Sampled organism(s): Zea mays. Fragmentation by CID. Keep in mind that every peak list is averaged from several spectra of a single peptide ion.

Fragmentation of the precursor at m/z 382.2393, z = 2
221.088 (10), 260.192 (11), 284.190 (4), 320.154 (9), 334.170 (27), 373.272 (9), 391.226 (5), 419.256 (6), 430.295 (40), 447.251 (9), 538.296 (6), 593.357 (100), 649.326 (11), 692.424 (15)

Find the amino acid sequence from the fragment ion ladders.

With m/z 382.2393 and charge 2+, the precursor has a neutral mass of 762.464 Da.

y series, reading in from the C-terminus, initial value water plus a proton (19.018):
y2 260.192: +241.174 = a gap that may be K + L/I (this step gives no order)
y3 373.272: +113.080 = L/I
y4 430.295: +57.023 = G
y5 593.357: +163.062 = Y
y6 692.424: +99.067 = V
Gap from the last y ion to MH+: 71.05 = A

From these steps alone: AVYGL(241.174 Da). Each L may be isoleucine.

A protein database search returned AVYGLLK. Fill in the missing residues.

241.174: LK, 241.179 by calculation
Its calculated mass is 762.464 Da, and the precursor gives 762.464.

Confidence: confident, 99%
Fragment ions: y2 260.192 | y3 373.272 | y4 430.295 | y5 593.357 | y6 692.424 | b3 334.170 | internal YG 221.088 | internal GLL 284.190 | internal VYG 320.154 | internal YGLL 447.251